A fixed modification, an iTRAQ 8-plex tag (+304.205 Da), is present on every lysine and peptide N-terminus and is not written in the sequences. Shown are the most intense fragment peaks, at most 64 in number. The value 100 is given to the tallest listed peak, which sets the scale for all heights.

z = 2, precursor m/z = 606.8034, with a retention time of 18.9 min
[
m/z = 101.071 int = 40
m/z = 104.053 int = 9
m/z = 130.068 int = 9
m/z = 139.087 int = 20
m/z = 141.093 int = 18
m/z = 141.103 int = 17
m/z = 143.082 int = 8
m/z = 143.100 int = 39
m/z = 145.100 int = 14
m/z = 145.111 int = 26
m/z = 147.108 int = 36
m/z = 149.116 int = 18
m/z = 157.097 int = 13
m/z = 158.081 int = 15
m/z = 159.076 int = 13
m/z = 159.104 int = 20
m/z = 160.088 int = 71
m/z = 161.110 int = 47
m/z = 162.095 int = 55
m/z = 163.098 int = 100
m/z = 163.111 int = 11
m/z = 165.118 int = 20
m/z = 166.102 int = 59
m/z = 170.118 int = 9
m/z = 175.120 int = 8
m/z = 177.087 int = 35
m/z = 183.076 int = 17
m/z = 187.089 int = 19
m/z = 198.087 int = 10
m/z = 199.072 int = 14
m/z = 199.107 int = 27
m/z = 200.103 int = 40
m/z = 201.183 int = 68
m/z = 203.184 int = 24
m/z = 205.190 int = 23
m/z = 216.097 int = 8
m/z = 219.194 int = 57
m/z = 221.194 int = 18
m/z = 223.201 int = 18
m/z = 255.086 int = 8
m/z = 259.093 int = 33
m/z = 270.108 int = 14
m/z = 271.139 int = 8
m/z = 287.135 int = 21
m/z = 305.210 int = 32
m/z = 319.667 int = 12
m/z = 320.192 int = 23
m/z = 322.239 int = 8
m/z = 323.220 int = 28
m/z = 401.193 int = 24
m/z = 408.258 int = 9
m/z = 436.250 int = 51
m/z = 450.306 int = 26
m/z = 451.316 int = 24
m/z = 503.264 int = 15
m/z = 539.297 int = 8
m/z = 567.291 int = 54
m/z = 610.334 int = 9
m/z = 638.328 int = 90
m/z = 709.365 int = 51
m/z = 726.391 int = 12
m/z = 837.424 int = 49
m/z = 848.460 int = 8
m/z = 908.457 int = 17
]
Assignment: MMAAQAQSA
Assignment confidence: very strong
PTMs: only the fixed ones
Elemental formula: C42[13C]7H85N14[15N]O16S2
Precursor mass error: -1.9 ppm
Share of listed intensity explained: 29%
Organism: Acanthochromis polyacanthus
Observed mass: 1211.592 Da
Fragment annotation: 101.071 Imm-Q, 104.053 Imm-M, 159.076 y2-18, 177.087 y2, 271.139 int(AAQ), 287.135 y3-18, 305.210 whole tag, 408.258 a1, 436.250 b1, 539.297 a2, 567.291 b2, 610.334 a3, 638.328 b3, 709.365 b4, 837.424 b5, 908.457 b6

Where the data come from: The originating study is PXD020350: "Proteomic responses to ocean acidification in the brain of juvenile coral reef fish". Taxonomy: Acanthochromis polyacanthus. Proteins were cut into peptides with trypsin. The peptides were measured on Q Exactive HF.